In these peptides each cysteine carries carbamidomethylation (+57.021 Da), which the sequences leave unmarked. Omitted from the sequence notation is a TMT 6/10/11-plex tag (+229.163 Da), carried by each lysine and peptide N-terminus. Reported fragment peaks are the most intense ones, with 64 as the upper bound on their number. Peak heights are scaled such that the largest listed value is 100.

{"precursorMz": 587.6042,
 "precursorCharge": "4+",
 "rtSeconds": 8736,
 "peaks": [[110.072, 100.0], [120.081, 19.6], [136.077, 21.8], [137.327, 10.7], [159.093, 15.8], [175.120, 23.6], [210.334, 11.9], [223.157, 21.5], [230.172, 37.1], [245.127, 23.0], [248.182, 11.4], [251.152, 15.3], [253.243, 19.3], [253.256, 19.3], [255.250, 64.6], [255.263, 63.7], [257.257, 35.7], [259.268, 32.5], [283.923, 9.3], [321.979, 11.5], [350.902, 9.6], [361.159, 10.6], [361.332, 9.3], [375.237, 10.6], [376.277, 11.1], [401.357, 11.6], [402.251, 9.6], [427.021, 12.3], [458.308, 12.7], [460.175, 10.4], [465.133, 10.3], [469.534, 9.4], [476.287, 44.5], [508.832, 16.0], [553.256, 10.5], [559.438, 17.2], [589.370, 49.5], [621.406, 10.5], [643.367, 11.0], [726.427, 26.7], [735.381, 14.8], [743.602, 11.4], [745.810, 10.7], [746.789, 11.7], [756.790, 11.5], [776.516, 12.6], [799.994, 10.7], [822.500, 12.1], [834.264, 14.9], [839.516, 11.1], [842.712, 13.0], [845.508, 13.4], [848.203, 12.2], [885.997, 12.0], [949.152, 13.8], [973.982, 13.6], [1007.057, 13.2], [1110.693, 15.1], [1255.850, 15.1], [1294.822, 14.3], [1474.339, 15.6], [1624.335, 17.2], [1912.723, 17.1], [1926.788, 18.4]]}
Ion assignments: 175.120 [y1 +R]; 375.237 [y3 +LS]; 476.287 [y4 +T]; 589.370 [y5 +I]; 726.427 [y6 +H]; 839.516 [y7 +L]; 458.308 [b4(2+)]; 508.832 [b5(2+) +T]; 245.127 [y2-NH3]; 559.438 [a1]; 110.072 [Imm-H]; 136.077 [Imm-Y]; 230.172 [intact tag]
Top hit: KSLQTLYDTLHITLSR
Probability correct: 99%
Modifications: only the fixed ones
Formula: C100[13C]8H181N25[15N]2O30
Precursor error: +8.5 ppm
Matched intensity: 33%
Protein match: Uncharacterized protein (MGAL_10B083541, A0A8B6H0J3)
Location: 322-337
Species: Mytilus galloprovincialis
Precursor neutral mass: 2346.388 Da

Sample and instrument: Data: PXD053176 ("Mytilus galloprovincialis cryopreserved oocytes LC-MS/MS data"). The origin of the sample is Mytilus galloprovincialis. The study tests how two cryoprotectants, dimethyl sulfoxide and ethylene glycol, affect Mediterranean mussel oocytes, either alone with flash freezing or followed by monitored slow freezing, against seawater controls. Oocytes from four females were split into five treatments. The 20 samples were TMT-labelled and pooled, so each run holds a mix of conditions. The sample: material: oocytes; multiplexed conditions: seawater control, DMSO 1.5 M, ethylene glycol 1.5 M, each cryoprotectant with flash freezing or monitored slow freezing; fraction: 8. Peptides were generated by digestion with trypsin. Instrument | LTQ Orbitrap Elite.